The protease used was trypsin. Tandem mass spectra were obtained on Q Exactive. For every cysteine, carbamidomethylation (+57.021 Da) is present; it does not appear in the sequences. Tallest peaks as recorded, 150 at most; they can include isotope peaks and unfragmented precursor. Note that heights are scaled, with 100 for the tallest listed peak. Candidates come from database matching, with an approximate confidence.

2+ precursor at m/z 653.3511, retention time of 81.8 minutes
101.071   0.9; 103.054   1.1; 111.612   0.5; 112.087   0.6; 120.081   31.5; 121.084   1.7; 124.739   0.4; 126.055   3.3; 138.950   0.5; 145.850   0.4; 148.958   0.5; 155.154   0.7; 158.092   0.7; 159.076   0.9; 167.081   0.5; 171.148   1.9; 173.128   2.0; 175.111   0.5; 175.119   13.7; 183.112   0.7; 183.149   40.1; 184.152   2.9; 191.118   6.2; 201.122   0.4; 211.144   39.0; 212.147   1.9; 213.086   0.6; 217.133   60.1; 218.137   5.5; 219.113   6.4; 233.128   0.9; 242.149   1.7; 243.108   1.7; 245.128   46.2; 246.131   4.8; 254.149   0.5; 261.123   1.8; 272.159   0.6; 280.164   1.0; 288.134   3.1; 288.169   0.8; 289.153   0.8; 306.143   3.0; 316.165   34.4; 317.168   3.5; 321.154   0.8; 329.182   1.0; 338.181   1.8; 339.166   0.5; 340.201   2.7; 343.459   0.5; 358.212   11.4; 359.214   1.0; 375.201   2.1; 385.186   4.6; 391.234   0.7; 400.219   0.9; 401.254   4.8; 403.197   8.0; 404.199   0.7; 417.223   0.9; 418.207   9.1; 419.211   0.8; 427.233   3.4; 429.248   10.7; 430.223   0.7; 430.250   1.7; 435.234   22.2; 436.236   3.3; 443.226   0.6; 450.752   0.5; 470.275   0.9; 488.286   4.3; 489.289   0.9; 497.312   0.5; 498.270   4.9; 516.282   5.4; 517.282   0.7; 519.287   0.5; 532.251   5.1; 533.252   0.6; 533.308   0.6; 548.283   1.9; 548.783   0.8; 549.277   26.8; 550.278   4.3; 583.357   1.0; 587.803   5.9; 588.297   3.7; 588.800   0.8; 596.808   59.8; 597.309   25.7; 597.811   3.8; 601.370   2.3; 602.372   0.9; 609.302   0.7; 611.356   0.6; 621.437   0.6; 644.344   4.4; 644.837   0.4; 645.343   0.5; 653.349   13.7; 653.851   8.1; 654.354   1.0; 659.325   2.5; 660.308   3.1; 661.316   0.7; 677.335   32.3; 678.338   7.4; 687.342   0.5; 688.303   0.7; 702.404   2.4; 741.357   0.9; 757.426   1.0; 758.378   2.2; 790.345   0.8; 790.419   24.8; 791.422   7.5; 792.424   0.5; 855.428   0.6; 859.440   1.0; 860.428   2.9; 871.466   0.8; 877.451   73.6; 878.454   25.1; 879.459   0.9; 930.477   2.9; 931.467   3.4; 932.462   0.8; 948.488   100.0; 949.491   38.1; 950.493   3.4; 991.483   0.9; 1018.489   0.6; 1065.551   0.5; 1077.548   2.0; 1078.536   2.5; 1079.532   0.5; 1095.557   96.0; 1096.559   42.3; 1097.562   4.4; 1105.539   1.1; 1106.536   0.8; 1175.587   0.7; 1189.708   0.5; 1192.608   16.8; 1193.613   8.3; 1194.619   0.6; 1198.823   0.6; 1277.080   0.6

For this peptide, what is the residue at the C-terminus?
That is arginine (R).

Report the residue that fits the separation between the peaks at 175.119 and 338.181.
The residue matching the gap of 163.062 is tyrosine (Y), residue mass 163.063.

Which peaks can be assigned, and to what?
175.119 [y1 +R], 338.181 [y2 +Y], 435.234 [y3 +P], 549.277 [y4 +N], 677.335 [y5 +Q], 790.419 [y6 +L], 877.451 [y7 +S], 948.488 [y8 +A], 1095.557 [y9 +F], 548.283 [y9^2], 1192.608 [y10 +P], 596.808 [y10^2], 211.144 [b2 +LP], 358.212 [b3 +F], 429.248 [b4 +A], 516.282 [b5 +S], 757.426 [b7 +LQ], 871.466 [b8 +N], 158.092 [y1-NH3], 321.154 [y2-NH3], 417.223 [y3-H2O], 418.207 [y3-NH3], 532.251 [y4-NH3], 660.308 [y5-NH3], 859.440 [y7-H2O], 860.428 [y7-NH3], 430.223 [y7-H2O^2], 930.477 [y8-H2O], 931.467 [y8-NH3], 1077.548 [y9-H2O], 1078.536 [y9-NH3], 1175.587 [y10-NH3], 587.803 [y10-H2O^2], 588.297 [y10-NH3^2], 340.201 [b3-H2O], 498.270 [b5-H2O], 611.356 [b6-H2O], 183.149 [a2], 401.254 [a4], 488.286 [a5], 644.344 [p-H2O^2], 644.837 [p-NH3^2], 653.349 [p^2], 159.076 [int AS], 173.128 [int SL-CO], 183.112 [int SL-H2O], 191.118 [int FA-CO], 201.122 [int SL], 217.133 [int PF-CO], 219.113 [int FA], 233.128 [int PY-CO], 242.149 [int LQ], 243.108 [int QN], 245.128 [int PF], 254.149 [int ASL-H2O], 261.123 [int PY], 272.159 [int ASL], 288.134 [int FAS-H2O], 306.143 [int FAS], 316.165 [int PFA], 329.182 [int SLQ], 400.219 [int ASLQ], 403.197 [int PFAS], 443.226 [int SLQN], 101.071 [immonium Q], 112.087 [immonium R-NH3], 120.081 [immonium F], 121.084 [immonium F M+1], 184.152 [a2 M+1], 212.147 [b2 M+1], 218.137 [int PF-CO M+1], 246.131 [int PF M+1], 317.168 [int PFA M+1], 359.214 [b3 M+1], 404.199 [int PFAS M+1], 419.211 [y3-NH3 M+1], 430.250 [b4 M+1], 436.236 [y3 M+1], 489.289 [a5 M+1], 517.282 [b5 M+1], 533.252 [y4-NH3 M+1], 548.783 [y9^2 M+1], 550.278 [y4 M+1], 588.800 [y10-NH3^2 M+1], 597.309 [y10^2 M+1], 597.811 [y10^2 M+2], 645.343 [p-NH3^2 M+1], 653.851 [p^2 M+1], 654.354 [p^2 M+2], 661.316 [y5-NH3 M+1], 678.338 [y5 M+1], 791.422 [y6 M+1], 792.424 [y6 M+2], 878.454 [y7 M+1], 879.459 [y7 M+2], 932.462 [y8-NH3 M+1], 949.491 [y8 M+1], 950.493 [y8 M+2], 1079.532 [y9-NH3 M+1], 1096.559 [y9 M+1], 1097.562 [y9 M+2], 1193.613 [y10 M+1], 1194.619 [y10 M+2]

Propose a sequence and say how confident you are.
{"LPFASLQNPYR": "99%"}

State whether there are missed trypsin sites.
Missed sites: 0.

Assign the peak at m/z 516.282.
m/z 516.282 corresponds to b5, i.e. the first 5 residues (LPFAS), charge 1+.

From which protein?
Sushi domain-containing protein (F6XBQ7), residues 101 to 111 (not unique: other genes encoding it, 9).

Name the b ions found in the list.
b2, b3, b4, b5, b7 and b8.